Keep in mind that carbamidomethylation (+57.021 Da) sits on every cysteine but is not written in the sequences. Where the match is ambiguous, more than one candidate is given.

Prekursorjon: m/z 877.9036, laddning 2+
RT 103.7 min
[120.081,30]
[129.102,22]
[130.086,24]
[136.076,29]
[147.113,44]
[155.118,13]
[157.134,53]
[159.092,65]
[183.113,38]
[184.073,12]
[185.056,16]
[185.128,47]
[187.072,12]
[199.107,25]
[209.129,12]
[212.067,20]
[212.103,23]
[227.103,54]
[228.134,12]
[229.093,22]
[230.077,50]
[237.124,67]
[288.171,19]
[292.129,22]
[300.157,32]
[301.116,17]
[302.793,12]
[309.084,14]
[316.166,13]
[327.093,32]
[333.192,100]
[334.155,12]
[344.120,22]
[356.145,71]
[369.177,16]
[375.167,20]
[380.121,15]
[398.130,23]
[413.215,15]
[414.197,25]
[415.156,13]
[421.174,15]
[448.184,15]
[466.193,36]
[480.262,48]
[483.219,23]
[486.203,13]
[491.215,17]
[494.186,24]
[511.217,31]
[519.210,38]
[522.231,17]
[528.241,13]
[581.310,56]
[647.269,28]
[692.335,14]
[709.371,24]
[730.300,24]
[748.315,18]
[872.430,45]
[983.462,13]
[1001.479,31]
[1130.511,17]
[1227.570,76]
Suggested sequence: LADNNPEEYQTFWK, probability 99%
Modifications: none; Formula: C80H111N19O26; Matched intensity: 71%; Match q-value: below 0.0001; Protein match: Chaperone protein HtpG (htpG, B4F1Q3); Protein positions: 363-376; Organism: Proteus mirabilis; Measured neutral mass: 1753.793 Da; Order not shown by the fragments: L1-A2
Peak annotations: imm. F at 120.08 | y1-H2O at 129.10 | y1-NH3 at 130.09 | imm. Y at 136.08 | y1 at 147.11 | a2 at 157.13 | imm. W at 159.09 | b2 at 185.13 | AD internal at 187.07 | PE-CO internal at 199.11 | NP internal at 212.10 | PE internal at 227.10 | NN internal at 229.09 | DN internal at 230.08 | YQ internal at 292.13 | b3 at 300.16 | ADN internal at 301.12 | y2-NH3 at 316.17 | y2 at 333.19 | FW internal at 334.16 | DNN internal at 344.12 | PEE internal at 356.15 | b4 at 414.20 | ADNN internal at 415.16 | EYQ internal at 421.17 | y3 at 480.26 | b5-NH3 at 511.22 | PEEY internal at 519.21 | b5 at 528.24 | y4 at 581.31 | PEEYQ internal at 647.27 | y5-NH3 at 692.34 | y5 at 709.37 | PEEYQT internal at 748.32 | y6 at 872.43 | y7-H2O at 983.46 | y7 at 1001.48 | y8 at 1130.51 | y9 at 1227.57

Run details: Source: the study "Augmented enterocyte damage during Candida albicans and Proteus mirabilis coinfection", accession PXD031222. The study covers Candida albicans and Proteus mirabilis HI4320. Experimental condition: strain: HI4320; medium: KBM cell culture medium; treatment: none (unconditioned medium); time: 5 h. Protein digestion was performed with trypsin. MS instrument: Q Exactive HF.